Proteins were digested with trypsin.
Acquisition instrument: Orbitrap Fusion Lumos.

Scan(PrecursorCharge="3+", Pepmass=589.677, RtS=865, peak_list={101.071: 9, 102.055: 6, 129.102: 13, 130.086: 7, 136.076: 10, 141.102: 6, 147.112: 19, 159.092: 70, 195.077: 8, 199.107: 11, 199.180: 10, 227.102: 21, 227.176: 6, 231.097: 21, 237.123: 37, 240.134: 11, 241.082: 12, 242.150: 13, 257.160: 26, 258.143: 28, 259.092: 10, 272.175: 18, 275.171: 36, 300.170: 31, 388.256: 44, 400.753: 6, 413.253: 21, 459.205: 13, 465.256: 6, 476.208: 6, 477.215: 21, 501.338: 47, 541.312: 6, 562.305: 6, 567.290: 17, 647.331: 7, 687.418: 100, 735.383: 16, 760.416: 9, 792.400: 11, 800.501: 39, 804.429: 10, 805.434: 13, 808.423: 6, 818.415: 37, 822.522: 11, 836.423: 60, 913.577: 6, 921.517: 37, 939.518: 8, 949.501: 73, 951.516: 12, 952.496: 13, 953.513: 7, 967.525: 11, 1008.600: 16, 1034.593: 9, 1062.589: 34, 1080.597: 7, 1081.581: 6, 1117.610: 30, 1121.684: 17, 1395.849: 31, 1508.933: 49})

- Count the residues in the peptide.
  Residue count: 15.

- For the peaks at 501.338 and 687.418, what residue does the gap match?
  Gap 186.080: tryptophan (W), residue mass 186.079.

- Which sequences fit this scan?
  EELGRPATLLWLIQK [99%]

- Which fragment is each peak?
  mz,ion
687.418,y5
949.501,b9-H2O
159.092,immonium W
836.423,b8-H2O
1508.933,y13
501.338,y4
388.256,y3
800.501,y6
275.171,y2
1062.589,b10-H2O
1395.849,y12
300.170,int. LW
258.143,y2-NH3
257.160,y2-H2O
231.097,a2
413.253,int. LLW
147.112,y1
272.175,int. LW-CO
567.290,b5-H2O
735.383,b7-H2O
242.150,int. IQ
129.102,y1-H2O
241.082,b2-H2O
967.525,b9
259.092,b2
199.180,int. LL-CO
101.071,immonium Q
939.518,a9
130.086,y1-NH3
1080.597,b10
227.176,int. LL
102.055,a1
541.312,int. WLIQ
400.753,y6^2+
913.577,y7